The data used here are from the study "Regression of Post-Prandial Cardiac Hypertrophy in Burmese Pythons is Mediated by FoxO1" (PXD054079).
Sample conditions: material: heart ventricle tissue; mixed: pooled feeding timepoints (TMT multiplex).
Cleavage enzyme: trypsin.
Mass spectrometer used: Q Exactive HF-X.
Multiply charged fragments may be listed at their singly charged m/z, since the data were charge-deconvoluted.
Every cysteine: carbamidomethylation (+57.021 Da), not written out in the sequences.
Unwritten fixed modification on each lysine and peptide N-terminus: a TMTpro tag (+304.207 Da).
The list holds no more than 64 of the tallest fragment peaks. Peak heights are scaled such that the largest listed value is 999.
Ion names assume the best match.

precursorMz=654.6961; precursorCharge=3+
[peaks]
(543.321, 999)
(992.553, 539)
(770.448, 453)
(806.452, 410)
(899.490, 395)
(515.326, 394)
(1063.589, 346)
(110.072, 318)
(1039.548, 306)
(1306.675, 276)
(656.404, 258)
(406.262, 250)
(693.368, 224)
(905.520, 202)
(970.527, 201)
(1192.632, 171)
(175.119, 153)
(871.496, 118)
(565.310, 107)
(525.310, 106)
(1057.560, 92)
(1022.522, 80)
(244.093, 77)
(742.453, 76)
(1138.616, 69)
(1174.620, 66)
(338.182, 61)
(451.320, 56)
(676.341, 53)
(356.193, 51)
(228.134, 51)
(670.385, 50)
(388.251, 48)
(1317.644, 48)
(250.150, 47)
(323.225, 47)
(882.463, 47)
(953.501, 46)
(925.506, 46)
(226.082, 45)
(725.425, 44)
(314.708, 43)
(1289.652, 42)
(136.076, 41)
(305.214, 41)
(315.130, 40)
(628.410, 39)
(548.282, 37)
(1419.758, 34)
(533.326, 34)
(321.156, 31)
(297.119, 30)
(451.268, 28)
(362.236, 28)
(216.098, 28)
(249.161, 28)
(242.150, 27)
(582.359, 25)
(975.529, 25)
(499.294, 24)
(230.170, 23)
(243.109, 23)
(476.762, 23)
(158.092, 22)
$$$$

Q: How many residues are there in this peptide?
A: A total of 14 residues.

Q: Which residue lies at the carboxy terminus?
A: R, arginine.

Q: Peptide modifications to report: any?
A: No, none.

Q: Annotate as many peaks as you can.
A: 175.119 y1+ +R, 338.182 y2+ +Y, 451.268 y3+ +L, 565.310 y4+ +N, 693.368 y5+ +Q, 806.452 y6+ +L, 905.520 y7+ +V, 992.553 y8+ +S, 1063.589 y9+ +A, 1192.632 y10+ +E, 1306.675 y11+ +N, 1419.758 y12+ +L, 406.262 b1+ +T, 543.321 b2+ +H, 656.404 b3+ +L, 770.448 b4+ +N, 899.490 b5+ +E, 970.527 b6+ +A, 1057.560 b7+ +S, 158.092 y1-NH3+, 321.156 y2-NH3+, 548.282 y4-NH3+, 676.341 y5-NH3+, 975.529 y8-NH3+, 1174.620 y10-H2O+, 1289.652 y11-NH3+, 525.310 b2-H2O+, 882.463 b5-NH3+, 953.501 b6-NH3+, 476.762 b6-H2O++, 1039.548 b7-H2O+, 1138.616 b8-H2O+, 515.326 a2+, 628.410 a3+, 742.453 a4+, 871.496 a5+, 216.098 int(NE-CO), 226.082 int(NE-H2O), 228.134 int(LN), 242.150 int(LQ), 243.109 int(QN), 244.093 int(NE), 297.119 int(NEA-H2O), 315.130 int(NEA), 356.193 int(LQN), 110.072 Imm-H, 136.076 Imm-Y, 305.214 cleaved tag

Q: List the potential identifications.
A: THLNEASVLQNLYR (very high, 99%)

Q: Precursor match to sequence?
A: That is an error of +0.5 ppm, since the calculated m/z is 654.6958.